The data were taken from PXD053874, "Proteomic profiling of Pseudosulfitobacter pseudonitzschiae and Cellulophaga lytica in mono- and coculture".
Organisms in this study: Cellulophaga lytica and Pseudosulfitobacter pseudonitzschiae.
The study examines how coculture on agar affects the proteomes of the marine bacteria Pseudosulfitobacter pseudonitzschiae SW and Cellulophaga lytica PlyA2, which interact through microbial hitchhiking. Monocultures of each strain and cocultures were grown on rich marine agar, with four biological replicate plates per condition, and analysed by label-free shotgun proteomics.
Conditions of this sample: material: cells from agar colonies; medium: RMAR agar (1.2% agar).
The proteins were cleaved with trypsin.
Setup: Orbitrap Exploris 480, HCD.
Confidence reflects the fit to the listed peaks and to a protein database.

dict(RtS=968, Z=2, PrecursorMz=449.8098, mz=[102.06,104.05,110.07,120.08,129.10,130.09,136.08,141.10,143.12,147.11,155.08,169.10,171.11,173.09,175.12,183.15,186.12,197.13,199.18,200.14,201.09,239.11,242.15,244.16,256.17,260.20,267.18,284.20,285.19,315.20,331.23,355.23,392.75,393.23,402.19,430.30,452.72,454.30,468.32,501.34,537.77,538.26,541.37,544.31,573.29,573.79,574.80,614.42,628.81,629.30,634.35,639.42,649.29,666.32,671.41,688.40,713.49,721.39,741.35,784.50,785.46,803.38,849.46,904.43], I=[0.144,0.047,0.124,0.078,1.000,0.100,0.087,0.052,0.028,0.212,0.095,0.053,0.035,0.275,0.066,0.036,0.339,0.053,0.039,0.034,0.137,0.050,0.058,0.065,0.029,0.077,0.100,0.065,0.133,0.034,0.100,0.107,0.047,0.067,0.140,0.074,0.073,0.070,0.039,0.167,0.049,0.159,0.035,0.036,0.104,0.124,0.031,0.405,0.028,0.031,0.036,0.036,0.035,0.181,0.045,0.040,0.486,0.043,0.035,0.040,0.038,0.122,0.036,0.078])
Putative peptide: GKVIAVAIK, almost certain
Modifications: none; Theoretical neutral mass: 897.6011 Da; Bond coverage: 7 of 8; From protein: Type I phosphodiesterase/nucleotide pyrophosphatase (Celly_2080, F0REC6); Protein positions: 171-179; Protein's organism: Cellulophaga lytica; Order not shown by the fragments: G1-K2
Matched peaks: 147.11 y1, 260.20 y2, 331.23 y3, 430.30 y4, 501.34 y5, 614.42 y6, 713.49 y7, 186.12 b2, 285.19 b3, 639.42 b7, 129.10 y1-H2O, 130.09 y1-NH3, 169.10 b2-NH3, 267.18 b3-H2O, 242.15 int AVA, 284.20 int VIA, 355.23 int IAVA